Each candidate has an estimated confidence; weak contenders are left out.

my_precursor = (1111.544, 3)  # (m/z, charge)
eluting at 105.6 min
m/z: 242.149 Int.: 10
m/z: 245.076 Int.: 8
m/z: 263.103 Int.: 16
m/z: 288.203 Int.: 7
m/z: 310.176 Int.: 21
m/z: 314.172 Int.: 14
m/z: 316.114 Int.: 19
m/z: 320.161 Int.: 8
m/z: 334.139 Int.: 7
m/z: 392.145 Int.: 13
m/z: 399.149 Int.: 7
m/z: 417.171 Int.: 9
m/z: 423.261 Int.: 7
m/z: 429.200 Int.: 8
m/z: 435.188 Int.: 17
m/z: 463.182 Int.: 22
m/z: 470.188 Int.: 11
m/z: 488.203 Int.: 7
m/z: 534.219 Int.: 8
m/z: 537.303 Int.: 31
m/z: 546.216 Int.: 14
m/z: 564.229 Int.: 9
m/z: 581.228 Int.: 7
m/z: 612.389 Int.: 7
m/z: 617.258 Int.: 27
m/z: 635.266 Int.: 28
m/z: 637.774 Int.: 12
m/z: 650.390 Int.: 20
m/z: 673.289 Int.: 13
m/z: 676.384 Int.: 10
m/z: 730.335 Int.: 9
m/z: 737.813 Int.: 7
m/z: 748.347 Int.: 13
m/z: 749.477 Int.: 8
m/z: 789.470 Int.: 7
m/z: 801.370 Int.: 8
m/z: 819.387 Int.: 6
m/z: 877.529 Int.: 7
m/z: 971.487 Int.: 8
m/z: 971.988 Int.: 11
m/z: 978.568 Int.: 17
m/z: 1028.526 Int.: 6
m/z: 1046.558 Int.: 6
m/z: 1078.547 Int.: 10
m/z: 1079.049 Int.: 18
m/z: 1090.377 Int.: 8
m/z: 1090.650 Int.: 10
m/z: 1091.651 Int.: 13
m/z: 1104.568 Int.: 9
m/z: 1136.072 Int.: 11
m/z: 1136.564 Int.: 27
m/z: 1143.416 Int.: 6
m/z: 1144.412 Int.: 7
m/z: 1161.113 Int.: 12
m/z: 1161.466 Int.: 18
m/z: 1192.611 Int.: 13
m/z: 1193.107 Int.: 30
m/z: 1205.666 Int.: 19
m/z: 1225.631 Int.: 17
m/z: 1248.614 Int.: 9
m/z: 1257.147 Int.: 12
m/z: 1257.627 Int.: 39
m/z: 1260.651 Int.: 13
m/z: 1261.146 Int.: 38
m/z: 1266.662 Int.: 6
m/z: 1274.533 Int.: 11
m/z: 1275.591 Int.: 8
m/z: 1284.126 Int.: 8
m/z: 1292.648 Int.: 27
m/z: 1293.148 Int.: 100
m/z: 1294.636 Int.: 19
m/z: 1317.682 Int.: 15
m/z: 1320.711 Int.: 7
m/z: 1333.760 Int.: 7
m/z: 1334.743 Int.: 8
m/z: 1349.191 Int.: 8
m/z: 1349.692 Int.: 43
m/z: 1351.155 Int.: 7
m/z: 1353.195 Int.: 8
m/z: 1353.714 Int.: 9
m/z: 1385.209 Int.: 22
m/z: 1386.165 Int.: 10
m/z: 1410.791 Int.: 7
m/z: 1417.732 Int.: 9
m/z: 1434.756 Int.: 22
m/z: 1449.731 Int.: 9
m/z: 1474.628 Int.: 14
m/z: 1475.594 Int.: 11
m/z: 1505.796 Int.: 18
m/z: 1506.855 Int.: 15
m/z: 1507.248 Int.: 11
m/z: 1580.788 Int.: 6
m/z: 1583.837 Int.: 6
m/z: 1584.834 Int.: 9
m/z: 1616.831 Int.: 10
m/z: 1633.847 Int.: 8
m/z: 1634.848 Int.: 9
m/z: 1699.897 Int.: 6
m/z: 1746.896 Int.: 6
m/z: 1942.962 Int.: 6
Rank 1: TAFDEAIAELDTLN(+0.98)EDSYKDSTLIM(+15.99)QLLR, fair
Observed mass: 3331.610 Da
Fragment matches: internal FD 263.103, y(2) 288.203, internal EAI 314.172, internal DEA 316.114, b(3) 320.161, internal FDE 392.145, internal DEAI 429.200, b(4) 435.188, y(9)-NH3++ 537.303, b(5)-H2O 546.216, b(5) 564.229, y(5)-CH4SO 612.389, b(6)-H2O 617.258, b(6) 635.266, y(5) 676.384, b(7)-H2O 730.335, b(7) 748.347, y(6) 789.470, b(8) 819.387, y(16)++ 971.988, y(17)++ 1028.526, y(18)++ 1079.049, y(9) 1090.650, y(9) iso1 1091.651, y(19)-CH4SO++ 1104.568, y(19)++ 1136.564, y(20)-CH4SO++ 1161.113, y(20)++ 1193.107, y(10) 1205.666, y(21)-CH4SO++ 1225.631, y(21)-H2O++ 1248.614, y(21)++ 1257.627, y(22)-CH4SO++ 1261.146, y(22)-H2O++ 1284.126, y(22)++ 1293.148, y(23)-CH4SO++ 1317.682, y(11) 1333.760, y(23)++ 1349.692, y(24)++ 1385.209, y(25)-CH4SO++ 1417.732, y(25)++ 1449.731, y(26)++ 1507.248, y(27)++ 1580.788, y(13) 1583.837, y(13) iso1 1584.834, y(16) 1942.962

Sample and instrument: The sample under study is from Homo sapiens. Sample details: strain: HEK293; material: cell lysate; extract: GFP-Trap affinity pull-down. For digestion, trypsin was used. Setup: Q Exactive HF-X, HCD.